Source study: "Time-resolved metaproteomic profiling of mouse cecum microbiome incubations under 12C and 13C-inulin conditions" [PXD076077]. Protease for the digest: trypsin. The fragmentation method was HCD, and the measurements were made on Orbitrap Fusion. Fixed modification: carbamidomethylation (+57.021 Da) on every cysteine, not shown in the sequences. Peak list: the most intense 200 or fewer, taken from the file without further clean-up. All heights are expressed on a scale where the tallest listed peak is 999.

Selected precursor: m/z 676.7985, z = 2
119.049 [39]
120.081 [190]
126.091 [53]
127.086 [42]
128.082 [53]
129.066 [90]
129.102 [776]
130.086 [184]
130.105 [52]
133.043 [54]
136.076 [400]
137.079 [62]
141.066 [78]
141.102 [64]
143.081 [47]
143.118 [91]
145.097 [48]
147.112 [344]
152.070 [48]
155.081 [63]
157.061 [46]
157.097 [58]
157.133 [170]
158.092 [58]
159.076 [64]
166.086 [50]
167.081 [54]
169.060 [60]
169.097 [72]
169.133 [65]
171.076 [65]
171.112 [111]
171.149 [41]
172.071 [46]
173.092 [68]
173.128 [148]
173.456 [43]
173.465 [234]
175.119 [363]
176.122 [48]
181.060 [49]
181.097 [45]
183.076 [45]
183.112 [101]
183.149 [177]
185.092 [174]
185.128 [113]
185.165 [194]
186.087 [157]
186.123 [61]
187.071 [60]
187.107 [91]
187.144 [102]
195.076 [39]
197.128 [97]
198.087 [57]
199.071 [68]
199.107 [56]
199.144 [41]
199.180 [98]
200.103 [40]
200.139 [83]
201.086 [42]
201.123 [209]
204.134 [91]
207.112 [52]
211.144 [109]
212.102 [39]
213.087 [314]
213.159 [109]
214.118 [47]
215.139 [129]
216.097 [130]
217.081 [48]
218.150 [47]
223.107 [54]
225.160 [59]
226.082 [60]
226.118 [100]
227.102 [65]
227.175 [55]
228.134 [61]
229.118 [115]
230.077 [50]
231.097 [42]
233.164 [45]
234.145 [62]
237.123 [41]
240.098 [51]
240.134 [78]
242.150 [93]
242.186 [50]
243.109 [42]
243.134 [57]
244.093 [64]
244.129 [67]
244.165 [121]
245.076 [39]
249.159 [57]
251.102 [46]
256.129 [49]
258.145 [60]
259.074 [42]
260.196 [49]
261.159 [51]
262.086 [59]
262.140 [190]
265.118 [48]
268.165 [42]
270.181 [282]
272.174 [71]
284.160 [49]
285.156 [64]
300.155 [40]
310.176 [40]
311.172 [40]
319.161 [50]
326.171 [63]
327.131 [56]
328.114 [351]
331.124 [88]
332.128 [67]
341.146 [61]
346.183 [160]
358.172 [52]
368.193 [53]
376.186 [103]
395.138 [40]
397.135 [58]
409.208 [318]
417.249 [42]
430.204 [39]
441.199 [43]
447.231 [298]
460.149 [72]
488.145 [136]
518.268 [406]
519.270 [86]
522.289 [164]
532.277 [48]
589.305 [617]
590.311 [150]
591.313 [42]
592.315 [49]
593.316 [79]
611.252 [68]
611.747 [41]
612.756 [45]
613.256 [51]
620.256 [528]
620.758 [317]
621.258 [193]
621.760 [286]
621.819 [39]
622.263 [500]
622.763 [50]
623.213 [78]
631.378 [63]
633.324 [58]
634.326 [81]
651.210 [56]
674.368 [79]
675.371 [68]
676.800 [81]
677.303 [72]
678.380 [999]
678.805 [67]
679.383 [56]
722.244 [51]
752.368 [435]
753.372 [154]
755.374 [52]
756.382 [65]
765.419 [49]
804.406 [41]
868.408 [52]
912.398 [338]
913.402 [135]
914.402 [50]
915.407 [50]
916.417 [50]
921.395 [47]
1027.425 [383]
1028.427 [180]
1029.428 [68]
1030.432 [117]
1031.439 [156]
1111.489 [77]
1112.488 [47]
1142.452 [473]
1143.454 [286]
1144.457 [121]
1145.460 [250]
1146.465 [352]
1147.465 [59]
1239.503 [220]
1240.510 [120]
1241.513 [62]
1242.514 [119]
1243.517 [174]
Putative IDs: {"IPDDCYAATGNR": "99%"}
Modified residues: only the fixed ones; Formula: C55H85N17O21S; Monoisotopic mass: 1351.5827 Da; Precursor error: -0.2 ppm; Intensity explained: 37%; Bonds covered: 10 of 11; Residues the ladder does not order: G10-N11
Annotated peaks: 133.043 immonium C(cam) | 136.076 immonium Y | 137.079 immonium Y isotope | 158.092 y_1-NH3+ | 175.119 y_1+ | 176.122 y_1+ isotope | 183.149 a_2+ | 211.144 b_2+ | 226.118 internal AAT-H2O | 244.129 internal AAT | 326.171 b_3+ | 328.114 internal PDD | 346.183 y_3+ | 395.138 internal CYA | 430.204 y_4-NH3+ | 441.199 b_4+ | 447.231 y_4+ | 488.145 internal PDDC | 518.268 y_5+ | 519.270 y_5+ isotope | 589.305 y_6+ | 590.311 y_6+ isotope | 591.313 y_6+ 2nd isotope | 611.252 y_11-H2O++ | 620.256 y_11++ | 620.758 y_11++ isotope | 621.258 y_11++ 2nd isotope | 621.760 y_11++ 3rd isotope | 651.210 internal PDDCY | 676.800 parent++ | 677.303 parent++ isotope | 722.244 internal PDDCYA | 752.368 y_7+ | 753.372 y_7+ isotope | 912.398 y_8+ | 913.402 y_8+ isotope | 914.402 y_8+ 2nd isotope | 915.407 y_8+ 3rd isotope | 1027.425 y_9+ | 1028.427 y_9+ isotope | 1029.428 y_9+ 2nd isotope | 1142.452 y_10+ | 1143.454 y_10+ isotope | 1144.457 y_10+ 2nd isotope | 1239.503 y_11+ | 1240.510 y_11+ isotope | 1241.513 y_11+ 2nd isotope